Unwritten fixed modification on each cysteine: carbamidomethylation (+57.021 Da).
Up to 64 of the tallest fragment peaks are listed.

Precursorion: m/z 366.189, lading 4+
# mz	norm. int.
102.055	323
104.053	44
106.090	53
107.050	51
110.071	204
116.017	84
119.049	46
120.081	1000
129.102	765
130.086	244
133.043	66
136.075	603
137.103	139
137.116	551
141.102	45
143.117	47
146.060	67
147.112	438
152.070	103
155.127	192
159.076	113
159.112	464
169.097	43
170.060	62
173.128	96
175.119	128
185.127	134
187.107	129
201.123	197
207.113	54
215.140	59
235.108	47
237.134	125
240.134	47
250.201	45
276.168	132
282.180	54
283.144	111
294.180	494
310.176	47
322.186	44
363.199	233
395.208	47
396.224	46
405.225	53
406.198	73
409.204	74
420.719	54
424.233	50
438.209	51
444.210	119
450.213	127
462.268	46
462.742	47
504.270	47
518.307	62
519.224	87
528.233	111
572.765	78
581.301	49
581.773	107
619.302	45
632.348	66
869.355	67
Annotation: y(1) 147.112 | y(2) 294.180 | y(3) 409.204 | y(9)(2+) 581.773 | y(11)(3+) 450.213 | b(2) 201.123 | b(8)(2+) 462.742 | y(1)-18 129.102 | y(1)-17 130.086 | y(2)-18 276.168 | y(9)-18(2+) 572.765 | b(3)-18 282.180 | a(2) 173.128 | E immonium 102.055 | H immonium 110.071 | F immonium 120.081
Best hit: LSVKEHTEEDFK, 99%
Modified residues: none
Share of listed intensity explained: 46%
Cleavages seen: 7 of 11
Protein: Large ribosomal subunit protein mL48 (MRPL48, Q96GC5)
Protein's organism: Homo sapiens
Measured neutral mass: 1460.727 Da

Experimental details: This one is from Homo sapiens. Experimental condition: material: prostate tissue (FFPE radical prostatectomy); extract: whole cell protein extract, SAX fractionated; method: Super-SILAC spike-in reference, Q Exactive. enzyme=trypsin. Tandem mass spectra were obtained by HCD.